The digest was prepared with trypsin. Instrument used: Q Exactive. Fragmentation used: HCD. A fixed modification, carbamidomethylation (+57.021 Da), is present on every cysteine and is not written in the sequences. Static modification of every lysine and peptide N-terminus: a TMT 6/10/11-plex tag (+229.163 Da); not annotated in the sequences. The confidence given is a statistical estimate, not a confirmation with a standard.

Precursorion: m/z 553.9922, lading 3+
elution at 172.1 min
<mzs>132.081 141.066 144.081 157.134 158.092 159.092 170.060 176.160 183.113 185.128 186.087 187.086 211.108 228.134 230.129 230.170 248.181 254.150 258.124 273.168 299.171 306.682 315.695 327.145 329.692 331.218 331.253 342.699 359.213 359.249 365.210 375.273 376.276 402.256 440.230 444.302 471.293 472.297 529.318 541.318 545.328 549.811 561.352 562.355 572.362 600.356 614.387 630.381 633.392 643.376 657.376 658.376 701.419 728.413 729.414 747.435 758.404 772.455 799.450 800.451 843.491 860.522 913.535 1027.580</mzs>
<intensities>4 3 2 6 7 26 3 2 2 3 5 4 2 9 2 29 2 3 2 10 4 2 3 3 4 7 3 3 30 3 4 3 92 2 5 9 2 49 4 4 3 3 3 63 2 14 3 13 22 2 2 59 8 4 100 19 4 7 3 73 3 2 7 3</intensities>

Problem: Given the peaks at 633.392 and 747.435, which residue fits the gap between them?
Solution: The gap comes to 114.043. The residue that fits is asparagine (N), residue mass 114.043.

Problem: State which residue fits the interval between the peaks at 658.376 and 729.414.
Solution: Measured gap 71.038 versus residue mass 71.037: a match to alanine (A).

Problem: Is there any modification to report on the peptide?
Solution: No.

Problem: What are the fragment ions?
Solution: 157.13 = int(AL-CO), 158.09 = int(NA-CO), 159.09 = imm W, 185.13 = int(AL), 186.09 = int(NA), 228.13 = int(LN), 230.13 = int(WA-CO), 230.17 = tag ion, 258.12 = int(WA), 273.17 = y2-NH3 2+, 299.17 = int(ALN), 331.22 = a1, 359.21 = b1, 359.25 = y1-NH3, 376.28 = y1, 444.30 = a2, 472.30 = b2, 545.33 = y2-NH3, 562.36 = y2, 630.38 = a3, 633.39 = y3, 658.38 = b3, 701.42 = a4, 729.41 = b4, 747.44 = y4, 772.46 = a5, 800.45 = b5, 843.49 = y5-NH3, 860.52 = y5, 913.54 = b6, 1027.58 = b7

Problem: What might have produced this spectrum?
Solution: ELWAALNAWK
Posterior probability: 99%

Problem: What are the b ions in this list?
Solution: b1, b2, b3, b4, b5, b6 and b7.